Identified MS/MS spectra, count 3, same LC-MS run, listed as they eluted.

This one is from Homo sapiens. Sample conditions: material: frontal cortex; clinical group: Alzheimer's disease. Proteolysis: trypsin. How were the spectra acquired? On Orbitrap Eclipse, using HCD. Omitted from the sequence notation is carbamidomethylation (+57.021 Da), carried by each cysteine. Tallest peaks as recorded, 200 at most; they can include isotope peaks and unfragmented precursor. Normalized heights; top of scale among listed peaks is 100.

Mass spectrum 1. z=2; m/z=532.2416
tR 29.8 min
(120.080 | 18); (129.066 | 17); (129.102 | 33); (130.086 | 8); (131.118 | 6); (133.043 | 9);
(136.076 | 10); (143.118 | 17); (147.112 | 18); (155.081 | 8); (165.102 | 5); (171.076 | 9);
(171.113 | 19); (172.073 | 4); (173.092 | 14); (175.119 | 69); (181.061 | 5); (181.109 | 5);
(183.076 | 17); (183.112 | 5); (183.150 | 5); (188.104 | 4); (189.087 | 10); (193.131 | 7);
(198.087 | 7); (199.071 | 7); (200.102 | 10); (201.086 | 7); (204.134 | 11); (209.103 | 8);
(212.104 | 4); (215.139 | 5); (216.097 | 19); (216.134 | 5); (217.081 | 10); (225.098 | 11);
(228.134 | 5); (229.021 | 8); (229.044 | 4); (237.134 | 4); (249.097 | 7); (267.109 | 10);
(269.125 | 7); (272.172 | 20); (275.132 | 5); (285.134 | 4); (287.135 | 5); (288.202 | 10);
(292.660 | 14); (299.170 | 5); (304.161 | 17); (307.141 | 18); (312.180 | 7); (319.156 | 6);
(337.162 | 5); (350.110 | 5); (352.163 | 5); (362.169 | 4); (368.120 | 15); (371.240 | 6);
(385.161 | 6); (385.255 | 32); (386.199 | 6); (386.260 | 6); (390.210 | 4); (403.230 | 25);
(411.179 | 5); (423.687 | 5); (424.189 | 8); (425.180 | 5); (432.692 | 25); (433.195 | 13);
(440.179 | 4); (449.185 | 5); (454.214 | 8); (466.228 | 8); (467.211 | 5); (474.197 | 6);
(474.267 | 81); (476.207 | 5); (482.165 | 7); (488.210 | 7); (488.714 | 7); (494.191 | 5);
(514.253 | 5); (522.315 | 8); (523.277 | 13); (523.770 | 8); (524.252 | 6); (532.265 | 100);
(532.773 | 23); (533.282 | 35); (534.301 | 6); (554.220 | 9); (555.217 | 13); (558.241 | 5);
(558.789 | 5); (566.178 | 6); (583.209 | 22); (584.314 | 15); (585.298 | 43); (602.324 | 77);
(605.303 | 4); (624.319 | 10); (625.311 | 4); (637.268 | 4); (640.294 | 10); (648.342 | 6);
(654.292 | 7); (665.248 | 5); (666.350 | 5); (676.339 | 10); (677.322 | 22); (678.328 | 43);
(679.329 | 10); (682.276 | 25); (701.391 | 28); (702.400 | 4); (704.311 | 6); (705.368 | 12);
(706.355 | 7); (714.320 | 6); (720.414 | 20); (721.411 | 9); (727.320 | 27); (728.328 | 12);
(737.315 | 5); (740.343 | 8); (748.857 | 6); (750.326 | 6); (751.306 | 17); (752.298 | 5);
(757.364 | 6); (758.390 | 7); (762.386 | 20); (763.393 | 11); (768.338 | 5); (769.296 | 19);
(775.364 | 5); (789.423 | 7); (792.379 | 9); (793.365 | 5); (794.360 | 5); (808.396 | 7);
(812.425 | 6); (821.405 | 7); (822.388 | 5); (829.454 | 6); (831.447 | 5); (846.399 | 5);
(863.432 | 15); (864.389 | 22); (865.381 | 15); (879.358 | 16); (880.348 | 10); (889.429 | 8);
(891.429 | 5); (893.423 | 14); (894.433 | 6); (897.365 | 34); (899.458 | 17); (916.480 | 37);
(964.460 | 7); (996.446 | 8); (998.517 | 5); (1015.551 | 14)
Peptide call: AQHSWFCK
How sure: probable, 90%
Also possible: none
Ion assignments: 147.112 [y1 +K], 307.141 [y2 +C], 454.214 [y3 +F], 640.294 [y4 +W], 727.320 [y5 +S], 864.389 [y6 +H], 432.692 [y6^2], 200.102 [b2 +AQ], 337.162 [b3 +H], 424.189 [b4 +S], 129.102 [y1-H2O], 130.086 [y1-NH3], 423.687 [y6-H2O^2], 488.210 [y7-NH3^2], 183.076 [b2-NH3], 120.080 [Imm-F], 133.043 [Imm-C(cam)], 433.195 [y6^2 13C], 488.714 [y7-NH3^2 13C], 728.328 [y5 13C]

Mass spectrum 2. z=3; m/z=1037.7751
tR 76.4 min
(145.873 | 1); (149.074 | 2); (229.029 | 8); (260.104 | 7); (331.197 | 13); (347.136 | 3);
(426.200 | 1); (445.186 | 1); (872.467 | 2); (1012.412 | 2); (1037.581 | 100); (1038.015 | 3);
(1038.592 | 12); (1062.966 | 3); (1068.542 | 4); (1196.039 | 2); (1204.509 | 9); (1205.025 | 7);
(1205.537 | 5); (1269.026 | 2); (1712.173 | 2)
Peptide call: MQSLDEPWTEEEGDGSDHPYYNSIPSK
How sure: probable, 90%
Also possible: none
Ion assignments: 331.197 [y3 +PSK], 1068.542 [y9], 1012.412 [y18^2], 1062.966 [y19^2 +T], 1204.509 [y21^2 +PW], 1269.026 [y22^2 +E], 260.104 [b2 +MQ], 347.136 [b3 +S], 445.186 [int(SLDE)]

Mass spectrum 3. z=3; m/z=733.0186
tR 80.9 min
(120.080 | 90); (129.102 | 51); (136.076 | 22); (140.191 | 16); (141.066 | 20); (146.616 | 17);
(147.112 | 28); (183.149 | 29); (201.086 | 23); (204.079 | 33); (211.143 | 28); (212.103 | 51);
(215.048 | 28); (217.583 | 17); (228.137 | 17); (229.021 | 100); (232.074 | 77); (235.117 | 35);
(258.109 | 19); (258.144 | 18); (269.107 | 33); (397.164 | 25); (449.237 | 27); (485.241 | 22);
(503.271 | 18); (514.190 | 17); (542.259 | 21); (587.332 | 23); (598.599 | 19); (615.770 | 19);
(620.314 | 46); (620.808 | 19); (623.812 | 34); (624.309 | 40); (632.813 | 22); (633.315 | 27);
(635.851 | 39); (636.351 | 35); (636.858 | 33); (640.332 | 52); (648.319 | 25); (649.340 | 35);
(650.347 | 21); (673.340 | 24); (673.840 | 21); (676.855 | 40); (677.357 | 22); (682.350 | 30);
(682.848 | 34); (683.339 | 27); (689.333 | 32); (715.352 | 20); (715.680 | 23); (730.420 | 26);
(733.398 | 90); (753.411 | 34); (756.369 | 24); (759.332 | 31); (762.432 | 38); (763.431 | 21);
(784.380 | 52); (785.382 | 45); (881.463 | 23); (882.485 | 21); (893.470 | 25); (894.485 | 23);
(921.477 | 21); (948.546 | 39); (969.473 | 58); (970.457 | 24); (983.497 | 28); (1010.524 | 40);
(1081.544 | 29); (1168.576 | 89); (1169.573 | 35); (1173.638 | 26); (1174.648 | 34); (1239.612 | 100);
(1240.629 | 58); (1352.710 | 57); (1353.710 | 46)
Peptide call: ACAEQDGILASAEQLHAAWR
How sure: confident, 99%
Also possible: none
Ion assignments: 503.271 [y4], 640.332 [y5 +H], 753.411 [y6 +L], 881.463 [y7 +Q], 1010.524 [y8 +E], 1081.544 [y9 +A], 1168.576 [y10 +S], 1239.612 [y11 +A], 620.314 [y11^2], 1352.710 [y12 +L], 676.855 [y12^2], 983.497 [y18^2], 232.074 [b2 +AC], 204.079 [a2], 677.357 [y12^2 13C], 1169.573 [y10 13C], 1353.710 [y12 13C]